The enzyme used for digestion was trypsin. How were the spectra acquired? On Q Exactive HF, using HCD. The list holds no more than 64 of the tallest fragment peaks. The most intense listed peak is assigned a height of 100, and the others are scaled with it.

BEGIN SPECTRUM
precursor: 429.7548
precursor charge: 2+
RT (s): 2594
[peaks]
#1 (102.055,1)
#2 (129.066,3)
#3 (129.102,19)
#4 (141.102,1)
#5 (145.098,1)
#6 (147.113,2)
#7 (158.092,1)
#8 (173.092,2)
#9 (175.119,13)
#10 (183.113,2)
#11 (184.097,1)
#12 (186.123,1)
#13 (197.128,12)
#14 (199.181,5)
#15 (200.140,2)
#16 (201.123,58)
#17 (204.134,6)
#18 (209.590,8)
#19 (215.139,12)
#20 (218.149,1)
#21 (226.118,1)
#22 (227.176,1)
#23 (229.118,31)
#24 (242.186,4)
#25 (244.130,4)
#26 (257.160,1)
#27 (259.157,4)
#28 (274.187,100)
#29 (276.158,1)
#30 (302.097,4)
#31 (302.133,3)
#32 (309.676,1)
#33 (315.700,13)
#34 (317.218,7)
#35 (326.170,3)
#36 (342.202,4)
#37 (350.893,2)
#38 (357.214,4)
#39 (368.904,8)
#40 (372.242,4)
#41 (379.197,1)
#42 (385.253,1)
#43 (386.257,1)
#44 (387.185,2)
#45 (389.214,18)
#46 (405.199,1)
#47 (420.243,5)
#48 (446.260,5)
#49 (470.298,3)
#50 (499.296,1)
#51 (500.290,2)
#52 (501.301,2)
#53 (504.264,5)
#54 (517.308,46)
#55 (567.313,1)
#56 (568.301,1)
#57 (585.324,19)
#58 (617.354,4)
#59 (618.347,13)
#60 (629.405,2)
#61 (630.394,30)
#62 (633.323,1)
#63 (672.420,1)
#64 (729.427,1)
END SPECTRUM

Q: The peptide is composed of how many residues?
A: 7 residues in total.

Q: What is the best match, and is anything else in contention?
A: DLIKDVR (99%)

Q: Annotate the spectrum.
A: 158.092 (y1-17) | 175.119 (y1) | 199.181 (internal-LI-28) | 201.123 (a2) | 227.176 (internal-LI) | 229.118 (b2) | 242.186 (internal-IK) | 244.130 (internal-KD) | 257.160 (y2-17) | 259.157 (y4^2+) | 274.187 (y2) | 315.700 (y5^2+) | 342.202 (b3) | 357.214 (internal-IKD) | 372.242 (y6^2+) | 389.214 (y3) | 470.298 (b4) | 499.296 (y4-18) | 517.308 (y4) | 567.313 (b5-18) | 568.301 (b5-17) | 585.324 (b5) | 630.394 (y5)

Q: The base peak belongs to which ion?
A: That peak, m/z 274.187, is y2: the last 2 residues (VR), charge 1+.

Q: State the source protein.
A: Uncharacterized protein (BSQ49_08585, A0A3S6QQB6, Liquorilactobacillus hordei), residues 40 to 46.